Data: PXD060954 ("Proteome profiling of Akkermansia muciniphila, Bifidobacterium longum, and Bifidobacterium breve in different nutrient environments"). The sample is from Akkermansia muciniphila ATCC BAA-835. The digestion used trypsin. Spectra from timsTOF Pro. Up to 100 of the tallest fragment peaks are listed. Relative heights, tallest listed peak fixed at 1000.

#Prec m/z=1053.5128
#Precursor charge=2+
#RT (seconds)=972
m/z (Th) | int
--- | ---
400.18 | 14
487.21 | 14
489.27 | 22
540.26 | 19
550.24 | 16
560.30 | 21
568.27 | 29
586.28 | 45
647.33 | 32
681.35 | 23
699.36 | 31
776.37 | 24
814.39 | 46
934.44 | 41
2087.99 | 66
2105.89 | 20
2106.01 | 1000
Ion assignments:
* 400.18 = b(4)
* 487.21 = b(5)
* 489.27 = y(4)
* 560.30 = y(5)
* 568.27 = b(6)-H2O
* 586.28 = b(6)
* 647.33 = y(6)
* 681.35 = b(7)-H2O
* 699.36 = b(7)
* 776.37 = y(7)
* 814.39 = b(8)
* 934.44 = y(9)
* 2106.01 = prec
Proposed peptides:
1. LGDNSVLDGTTVSAESADLNK, probability 0.99
PTMs: none; Monoisotopic mass: 2105.0124 Da; Error: -0.7 ppm; Matched intensity: 92%; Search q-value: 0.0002; Protein: Outer membrane autotransporter barrel domain protein (Amuc_0687, B2UPY9); Precursor neutral mass: 2105.011 Da